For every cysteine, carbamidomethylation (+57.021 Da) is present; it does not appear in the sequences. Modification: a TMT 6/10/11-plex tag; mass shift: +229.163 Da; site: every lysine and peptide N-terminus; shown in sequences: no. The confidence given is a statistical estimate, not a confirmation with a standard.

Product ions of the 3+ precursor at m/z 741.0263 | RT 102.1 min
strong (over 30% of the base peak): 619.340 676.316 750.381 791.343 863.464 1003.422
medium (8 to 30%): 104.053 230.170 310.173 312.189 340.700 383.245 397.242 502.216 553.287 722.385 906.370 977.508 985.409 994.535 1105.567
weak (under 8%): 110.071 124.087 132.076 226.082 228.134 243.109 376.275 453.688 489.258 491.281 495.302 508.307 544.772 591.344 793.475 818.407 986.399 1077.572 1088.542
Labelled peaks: 676.32 y5 | 791.34 y6 | 906.37 y7 | 453.69 y7^2 | 1003.42 y8 | 502.22 y8^2 | 491.28 b2 | 619.34 b3 | 750.38 b4 | 863.46 b5 | 977.51 b6 | 1105.57 b7 | 985.41 y8-H2O | 986.40 y8-NH3 | 1088.54 b7-NH3 | 591.34 a3 | 722.39 a4 | 1077.57 a7 | 228.13 internal LN | 243.11 internal NQ | 104.05 imm(M) | 110.07 imm(H) | 230.17 cleaved tag
First choice: FNQMLNQIPN(+0.98)DYHSNR, 99%
Modified residues: deamidation on N10
Calculated mass: 2220.0585 Da
Share of listed intensity explained: 75%
Bonds covered: 10 of 15
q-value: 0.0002
Measured neutral mass: 2220.057 Da

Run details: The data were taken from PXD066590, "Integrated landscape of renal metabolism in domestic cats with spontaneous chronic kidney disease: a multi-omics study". The biological source of the sample is Felis catus. Sample conditions: material: kidney medulla. Proteins were digested with trypsin. Run on Orbitrap Fusion Lumos.